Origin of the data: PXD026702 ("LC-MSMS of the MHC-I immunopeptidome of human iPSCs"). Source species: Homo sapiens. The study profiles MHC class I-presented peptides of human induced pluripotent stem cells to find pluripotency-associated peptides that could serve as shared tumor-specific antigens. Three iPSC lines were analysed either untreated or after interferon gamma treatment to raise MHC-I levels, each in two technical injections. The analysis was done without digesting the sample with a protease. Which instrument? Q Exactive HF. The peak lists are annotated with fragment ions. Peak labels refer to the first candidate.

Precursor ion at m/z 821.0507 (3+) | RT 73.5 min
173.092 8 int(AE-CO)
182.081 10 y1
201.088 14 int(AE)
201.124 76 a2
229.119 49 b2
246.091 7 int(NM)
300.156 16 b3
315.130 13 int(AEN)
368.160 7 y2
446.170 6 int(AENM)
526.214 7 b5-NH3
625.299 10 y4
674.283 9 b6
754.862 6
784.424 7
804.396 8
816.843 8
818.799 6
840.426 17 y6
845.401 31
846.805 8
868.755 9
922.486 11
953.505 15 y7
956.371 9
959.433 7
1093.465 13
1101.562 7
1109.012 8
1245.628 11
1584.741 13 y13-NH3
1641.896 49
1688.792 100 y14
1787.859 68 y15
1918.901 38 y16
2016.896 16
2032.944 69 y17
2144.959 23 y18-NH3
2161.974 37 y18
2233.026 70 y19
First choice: DLAENMVSQNDGSFISKKEWY, 99%
Chemical formula: C108H161N27O37S
Intensity explained: 76%
Bonds covered: 11 of 20
Protein match: Nectin-1 (NECTIN1, Q15223)
Location: 496-516
Measured neutral mass: 2460.130 Da